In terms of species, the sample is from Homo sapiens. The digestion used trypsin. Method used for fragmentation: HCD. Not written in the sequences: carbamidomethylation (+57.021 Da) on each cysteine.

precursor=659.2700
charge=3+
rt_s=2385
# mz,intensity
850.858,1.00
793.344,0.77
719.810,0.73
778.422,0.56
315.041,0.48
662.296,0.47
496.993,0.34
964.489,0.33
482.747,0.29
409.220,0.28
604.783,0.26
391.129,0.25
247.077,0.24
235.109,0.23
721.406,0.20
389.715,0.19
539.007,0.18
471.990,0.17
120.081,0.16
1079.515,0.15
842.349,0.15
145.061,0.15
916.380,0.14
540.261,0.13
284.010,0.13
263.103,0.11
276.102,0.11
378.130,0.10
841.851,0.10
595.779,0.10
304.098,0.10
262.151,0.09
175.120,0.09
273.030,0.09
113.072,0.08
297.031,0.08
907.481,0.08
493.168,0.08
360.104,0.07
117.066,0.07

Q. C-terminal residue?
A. Arginine (R).

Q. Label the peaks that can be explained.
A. a2 at 117.066; immonium F at 120.081; b2 at 145.061; y1 at 175.120; int FS at 235.109; int MD at 247.077; y2 at 262.151; int DF at 263.103; b3 at 276.102; int GMD at 304.098; int DDE at 360.104; int DFD at 378.130; y7²⁺ at 389.715; b4 at 391.129; y3 at 409.220; y9²⁺ at 482.747; y10²⁺ at 540.261; y11-H2O²⁺ at 595.779; y11²⁺ at 604.783; y12²⁺ at 662.296; y13²⁺ at 719.810; y6 at 721.406; y7 at 778.422; y14²⁺ at 793.344; y15-H2O²⁺ at 841.851; y15-NH3²⁺ at 842.349; y15²⁺ at 850.858; y16²⁺ at 916.380; y9 at 964.489; y10 at 1079.515

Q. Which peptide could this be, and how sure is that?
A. SGMDFDDEDGEGPSKFSR
Match probability: 0.90

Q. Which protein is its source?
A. Aryl hydrocarbon receptor nuclear translocator 2 (ARNT2, Q9HBZ2), residues 48 to 65.